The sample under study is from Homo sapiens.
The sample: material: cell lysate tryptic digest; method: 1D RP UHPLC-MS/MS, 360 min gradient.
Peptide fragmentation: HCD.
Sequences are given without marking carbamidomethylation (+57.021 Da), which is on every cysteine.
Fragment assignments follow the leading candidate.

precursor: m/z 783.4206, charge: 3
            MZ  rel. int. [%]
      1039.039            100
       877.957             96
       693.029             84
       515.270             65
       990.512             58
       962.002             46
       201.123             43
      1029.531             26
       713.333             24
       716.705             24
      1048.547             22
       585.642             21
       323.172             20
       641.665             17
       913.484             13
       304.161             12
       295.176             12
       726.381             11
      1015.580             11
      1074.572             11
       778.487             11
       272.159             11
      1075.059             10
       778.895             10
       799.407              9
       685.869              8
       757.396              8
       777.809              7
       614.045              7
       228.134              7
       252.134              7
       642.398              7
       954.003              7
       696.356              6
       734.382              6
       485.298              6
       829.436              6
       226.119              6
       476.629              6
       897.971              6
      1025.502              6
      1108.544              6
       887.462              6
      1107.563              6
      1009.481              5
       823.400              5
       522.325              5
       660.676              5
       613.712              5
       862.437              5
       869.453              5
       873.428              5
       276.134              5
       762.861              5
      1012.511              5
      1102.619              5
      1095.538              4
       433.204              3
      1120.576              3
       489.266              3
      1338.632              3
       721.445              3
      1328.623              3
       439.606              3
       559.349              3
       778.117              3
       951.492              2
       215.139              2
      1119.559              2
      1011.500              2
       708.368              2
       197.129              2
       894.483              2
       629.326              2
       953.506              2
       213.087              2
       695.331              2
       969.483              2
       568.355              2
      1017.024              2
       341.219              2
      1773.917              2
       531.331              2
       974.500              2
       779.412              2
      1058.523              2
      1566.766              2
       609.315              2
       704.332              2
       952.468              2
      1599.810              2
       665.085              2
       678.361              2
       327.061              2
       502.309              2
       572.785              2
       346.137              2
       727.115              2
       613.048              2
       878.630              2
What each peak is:
* 304.16 = y2
* 433.20 = y3
* 1029.53 = y8
* 515.27 = y8(2+)
* 572.79 = y9(2+)
* 629.33 = y10(2+)
* 685.87 = y11(2+)
* 829.44 = y13(2+)
* 877.96 = y14(2+)
* 913.48 = y15(2+)
* 962.00 = y16(2+)
* 990.51 = y17(2+)
* 1039.04 = y18(2+)
* 693.03 = y18(3+)
* 716.71 = y19(3+)
* 201.12 = b2
* 272.16 = b3
* 1012.51 = y8-NH3
* 213.09 = internal-DP
* 226.12 = internal-APG
* 252.13 = internal-PGP
* 323.17 = internal-APGP
* 726.38 = internal-PTWLLD
Peptide call: SLAPGPAPTWLLDPTRLEEER
Assignment confidence: 0.99
Next best: n/a
Mods: none | Molecular formula: C105H166N28O33 | Mass error: +9.7 ppm | Intensity explained: 62% | Taxon: Homo sapiens | Neutral mass: 2347.240 Da